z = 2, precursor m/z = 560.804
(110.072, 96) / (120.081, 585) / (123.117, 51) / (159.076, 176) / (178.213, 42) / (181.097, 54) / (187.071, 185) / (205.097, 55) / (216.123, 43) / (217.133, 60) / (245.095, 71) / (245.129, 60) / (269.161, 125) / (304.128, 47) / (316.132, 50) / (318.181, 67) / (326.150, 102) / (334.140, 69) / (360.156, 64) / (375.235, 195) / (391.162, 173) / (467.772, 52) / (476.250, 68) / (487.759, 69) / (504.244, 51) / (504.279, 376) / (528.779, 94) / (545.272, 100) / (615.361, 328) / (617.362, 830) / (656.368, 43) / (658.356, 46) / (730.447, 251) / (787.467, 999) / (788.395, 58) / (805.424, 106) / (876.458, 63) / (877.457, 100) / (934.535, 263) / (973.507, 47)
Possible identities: {"DAFGLLESRL": "very strong, 99%"}
PTMs: none
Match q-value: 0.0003
Protein: Anaphase-promoting complex subunit 2 (ANAPC2, Q9UJX6)
Location: 113-122
Precursor neutral mass: 1119.593 Da
Order not shown by the fragments: D1-A2, S8-L10
Ion assignments:
- 120.081: imm. F
- 159.076: a2+
- 187.071: b2+
- 205.097: FG internal
- 316.132: b3-H2O+
- 318.181: FGL internal
- 334.140: b3+
- 375.235: y3+
- 391.162: b4+
- 467.772: y8++
- 476.250: a5+
- 504.244: b5+
- 504.279: y4+
- 617.362: y5+
- 730.447: y6+
- 787.467: y7+
- 934.535: y8+
Likely also present: M[Oxidation]PAFIFEHI (2+, m/z 560.78): b2+ 245.095, y2+ 269.161, y4+ 545.272, y5+ 658.356, y6+ 805.424, y7+ 876.458

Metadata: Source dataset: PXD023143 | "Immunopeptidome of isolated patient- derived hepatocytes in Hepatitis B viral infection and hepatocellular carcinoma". Derived from Homo sapiens. Recorded for this sample: extract: HLA-I bound peptides (immunoprecipitation). There was no protease digestion in this experiment. The spectra come from Orbitrap Fusion Lumos, and fragmentation was by HCD.